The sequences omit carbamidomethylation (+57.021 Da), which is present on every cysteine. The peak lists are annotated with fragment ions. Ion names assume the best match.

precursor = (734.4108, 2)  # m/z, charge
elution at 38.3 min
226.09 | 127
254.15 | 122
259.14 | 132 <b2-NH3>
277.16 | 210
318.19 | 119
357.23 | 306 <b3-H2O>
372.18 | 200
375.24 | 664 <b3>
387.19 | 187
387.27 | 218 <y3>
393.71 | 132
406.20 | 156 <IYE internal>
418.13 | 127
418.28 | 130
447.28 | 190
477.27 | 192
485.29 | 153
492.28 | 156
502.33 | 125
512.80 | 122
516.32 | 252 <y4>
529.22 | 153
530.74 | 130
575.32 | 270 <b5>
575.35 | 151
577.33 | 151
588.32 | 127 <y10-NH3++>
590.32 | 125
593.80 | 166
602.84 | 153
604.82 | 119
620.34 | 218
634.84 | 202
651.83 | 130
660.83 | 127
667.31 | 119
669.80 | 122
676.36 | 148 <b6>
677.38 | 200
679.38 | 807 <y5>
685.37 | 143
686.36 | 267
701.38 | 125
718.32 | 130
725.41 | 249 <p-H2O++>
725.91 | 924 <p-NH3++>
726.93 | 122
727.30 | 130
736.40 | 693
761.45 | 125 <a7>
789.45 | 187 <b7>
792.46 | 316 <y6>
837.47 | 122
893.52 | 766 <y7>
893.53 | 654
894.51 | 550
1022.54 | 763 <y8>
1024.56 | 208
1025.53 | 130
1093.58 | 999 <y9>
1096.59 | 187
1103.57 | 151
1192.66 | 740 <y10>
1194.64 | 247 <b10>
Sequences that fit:
- KFVAETIYEIVR, very high
PTMs: none; Chemical formula: C69H110N16O19; Precursor error: -4.3 ppm; Observed mass: 1466.807 Da

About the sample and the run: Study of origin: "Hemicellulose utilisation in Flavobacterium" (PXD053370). Sample organism: Flavobacterium sp. F52. Conditions of this sample: strain: DSM2064 (UW101); material: whole cells; medium: minimal A medium with xyloglucan. Enzymatic digestion was performed using trypsin. MS used: Orbitrap Fusion.